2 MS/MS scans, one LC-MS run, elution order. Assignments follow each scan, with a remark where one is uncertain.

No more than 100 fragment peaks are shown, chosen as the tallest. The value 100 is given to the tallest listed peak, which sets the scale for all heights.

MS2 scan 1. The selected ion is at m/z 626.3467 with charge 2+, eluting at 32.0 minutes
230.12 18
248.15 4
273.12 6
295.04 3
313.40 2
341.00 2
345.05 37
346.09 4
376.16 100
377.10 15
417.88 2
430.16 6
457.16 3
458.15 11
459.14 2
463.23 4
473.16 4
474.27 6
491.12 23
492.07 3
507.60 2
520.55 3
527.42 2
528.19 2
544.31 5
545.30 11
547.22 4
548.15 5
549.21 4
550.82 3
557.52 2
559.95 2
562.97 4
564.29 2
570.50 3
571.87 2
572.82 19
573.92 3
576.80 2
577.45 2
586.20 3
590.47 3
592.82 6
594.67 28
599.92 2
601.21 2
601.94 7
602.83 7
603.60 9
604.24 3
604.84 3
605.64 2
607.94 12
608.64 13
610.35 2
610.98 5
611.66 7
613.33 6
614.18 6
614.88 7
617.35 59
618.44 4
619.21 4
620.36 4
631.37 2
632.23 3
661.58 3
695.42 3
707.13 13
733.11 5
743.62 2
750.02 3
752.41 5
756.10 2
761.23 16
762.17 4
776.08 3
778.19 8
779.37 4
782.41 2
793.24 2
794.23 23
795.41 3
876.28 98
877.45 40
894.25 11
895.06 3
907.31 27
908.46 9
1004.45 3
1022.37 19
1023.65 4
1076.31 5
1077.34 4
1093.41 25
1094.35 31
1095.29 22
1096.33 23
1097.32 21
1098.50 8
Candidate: (tmt)-DLSSEDK(tmt), 85%
Peak identities:
376.16 → y1
876.28 → b6
617.35 → p-H2O^2
877.45 → b6 isotope
345.05 → b1
907.31 → y6
794.23 → y5
491.12 → y2
761.23 → b5
377.10 → y1 isotope
707.13 → y4
458.15 → b2
545.30 → b3
908.46 → y6 isotope
614.18 → b4-H2O
430.16 → a2
762.17 → b5 isotope
473.16 → y2-H2O
492.07 → y2 isotope
632.23 → b4
604.24 → a4
795.41 → y5 isotope
459.14 → b2 isotope

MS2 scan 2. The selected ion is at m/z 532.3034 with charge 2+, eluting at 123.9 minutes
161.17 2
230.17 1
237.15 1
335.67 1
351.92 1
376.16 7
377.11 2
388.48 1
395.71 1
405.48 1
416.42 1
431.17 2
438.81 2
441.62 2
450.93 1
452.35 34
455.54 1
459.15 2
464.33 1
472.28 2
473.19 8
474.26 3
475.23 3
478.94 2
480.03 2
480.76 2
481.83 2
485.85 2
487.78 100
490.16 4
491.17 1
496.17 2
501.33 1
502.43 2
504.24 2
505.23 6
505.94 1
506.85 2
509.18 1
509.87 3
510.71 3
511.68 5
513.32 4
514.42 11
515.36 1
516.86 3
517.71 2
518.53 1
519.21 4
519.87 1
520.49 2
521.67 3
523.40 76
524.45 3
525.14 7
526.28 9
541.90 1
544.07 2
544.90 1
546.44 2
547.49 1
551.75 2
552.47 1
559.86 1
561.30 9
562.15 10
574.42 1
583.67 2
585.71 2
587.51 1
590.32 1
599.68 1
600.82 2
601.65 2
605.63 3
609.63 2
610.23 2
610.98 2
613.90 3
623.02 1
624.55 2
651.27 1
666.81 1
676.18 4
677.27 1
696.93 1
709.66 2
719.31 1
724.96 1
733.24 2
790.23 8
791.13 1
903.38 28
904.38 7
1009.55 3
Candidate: no confident match

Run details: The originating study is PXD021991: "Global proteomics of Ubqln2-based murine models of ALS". Species listed for the study: Homo sapiens and Mus musculus. Sample conditions: material: hippocampus; tmt channels: Ubqln2 knockout and wild type littermates mixed; method: TMT10-plex SPS-MS3, Orbitrap Fusion; fraction: 8. The peptides result from digestion with trypsin. Fragmentation type: CID. Fragments were measured at unit resolution, so match them within 0.5 m/z.